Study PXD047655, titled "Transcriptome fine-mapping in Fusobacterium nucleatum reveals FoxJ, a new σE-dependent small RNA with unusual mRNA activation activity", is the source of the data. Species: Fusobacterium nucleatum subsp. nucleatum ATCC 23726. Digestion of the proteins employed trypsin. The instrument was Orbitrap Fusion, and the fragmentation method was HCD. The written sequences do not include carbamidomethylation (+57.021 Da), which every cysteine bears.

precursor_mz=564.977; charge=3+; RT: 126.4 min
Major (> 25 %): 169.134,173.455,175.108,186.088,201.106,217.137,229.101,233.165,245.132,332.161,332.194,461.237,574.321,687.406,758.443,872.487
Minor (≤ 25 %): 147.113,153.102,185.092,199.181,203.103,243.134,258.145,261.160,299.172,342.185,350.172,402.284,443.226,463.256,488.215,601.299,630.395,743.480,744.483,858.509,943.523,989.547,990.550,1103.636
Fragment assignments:
y1 +K: 147.113
y3 +GQ: 332.194
y4 +E: 461.237
y5 +I: 574.321
y6 +L: 687.406
y7 +A: 758.443
y8 +N: 872.487
y9 +A: 943.523
b2 +TT: 203.103
b3 +F: 350.172
b4 +I: 463.256
y2-NH3: 258.145
y4-H2O: 443.226
b2-H2O: 185.092
b3-H2O: 332.161
a2: 175.108
int(AN): 186.088
int(FI-CO): 233.165
int(IE): 243.134
int(FI): 261.160
int(IAN): 299.172
Best match: TTFISSIANALIEGQK 0.99
Backbone bonds with an ion: 11 of 15 | Protein: Transcription termination factor Rho (rho, Q8RG42) | Position in protein: 174-189 | Taxon: Fusobacterium nucleatum | Observed mass: 1691.909 Da